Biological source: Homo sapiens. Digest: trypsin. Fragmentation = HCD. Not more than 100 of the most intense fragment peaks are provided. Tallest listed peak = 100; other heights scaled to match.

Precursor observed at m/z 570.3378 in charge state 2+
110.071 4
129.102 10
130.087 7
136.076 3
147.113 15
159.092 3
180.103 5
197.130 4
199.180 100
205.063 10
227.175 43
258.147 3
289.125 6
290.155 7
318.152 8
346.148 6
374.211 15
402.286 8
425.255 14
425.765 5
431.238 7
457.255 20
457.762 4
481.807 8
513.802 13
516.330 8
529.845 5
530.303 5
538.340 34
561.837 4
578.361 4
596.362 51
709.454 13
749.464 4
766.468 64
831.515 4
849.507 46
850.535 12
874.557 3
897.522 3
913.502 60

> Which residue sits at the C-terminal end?
K, that is, lysine.

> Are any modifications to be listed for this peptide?
Yes, the peptide has oxidation on M3.

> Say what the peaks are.
y1	147.113
y3	402.286
y5	596.362
y7	766.468
y8	913.502
y8++	457.255
y9++	513.802
b2	227.175
b3	374.211
y1-H2O	129.102
y1-NH3	130.087
y8-CH4SO	849.507
y8-CH4SO++	425.255
a2	199.180
precursor-CH4SO++	538.340
int. M[Oxidation]G	205.063
Imm-H	110.071

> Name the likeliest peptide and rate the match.
LIM[Oxidation]GIGHRVK (0.99)

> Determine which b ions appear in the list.
b2 and b3.